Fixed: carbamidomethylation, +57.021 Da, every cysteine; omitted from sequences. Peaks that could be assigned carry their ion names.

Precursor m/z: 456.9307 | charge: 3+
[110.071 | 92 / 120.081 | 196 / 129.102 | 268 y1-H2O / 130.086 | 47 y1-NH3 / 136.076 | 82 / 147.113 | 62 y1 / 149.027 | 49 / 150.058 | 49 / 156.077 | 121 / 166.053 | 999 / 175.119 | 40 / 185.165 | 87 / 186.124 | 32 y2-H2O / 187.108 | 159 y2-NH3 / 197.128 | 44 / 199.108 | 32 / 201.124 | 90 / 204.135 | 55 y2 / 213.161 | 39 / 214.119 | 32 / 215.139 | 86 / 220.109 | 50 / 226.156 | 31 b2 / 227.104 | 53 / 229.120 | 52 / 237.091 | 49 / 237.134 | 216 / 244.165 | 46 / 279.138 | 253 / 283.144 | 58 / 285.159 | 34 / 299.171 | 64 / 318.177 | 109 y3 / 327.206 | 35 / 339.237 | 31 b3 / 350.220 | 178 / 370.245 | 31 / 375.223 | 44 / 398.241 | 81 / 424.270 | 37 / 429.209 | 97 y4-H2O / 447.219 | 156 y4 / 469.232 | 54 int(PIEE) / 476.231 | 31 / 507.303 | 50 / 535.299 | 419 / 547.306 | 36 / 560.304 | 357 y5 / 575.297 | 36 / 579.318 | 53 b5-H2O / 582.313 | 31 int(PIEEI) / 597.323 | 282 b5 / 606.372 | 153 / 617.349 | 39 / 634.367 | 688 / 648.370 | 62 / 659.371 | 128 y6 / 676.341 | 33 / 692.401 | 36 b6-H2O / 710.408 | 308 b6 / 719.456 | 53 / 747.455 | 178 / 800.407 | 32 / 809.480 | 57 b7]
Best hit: KPIEEIVIENGK
Reliability: near certain, 99%
Next best: none
Modifications: none | Chemical formula: C61H105N15O20 | Precursor mass error: +3.1 ppm | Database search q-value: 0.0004 | Protein: Rab GDP dissociation inhibitor (gdi2, Q7ZVL9) | Protein's organism: Danio rerio

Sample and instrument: The sample material stems from Danio rerio. Sample details: material: gut; genotype: wild type. The digestion used trypsin. The fragmentation method was HCD, and the measurements were made on Orbitrap Exploris 480.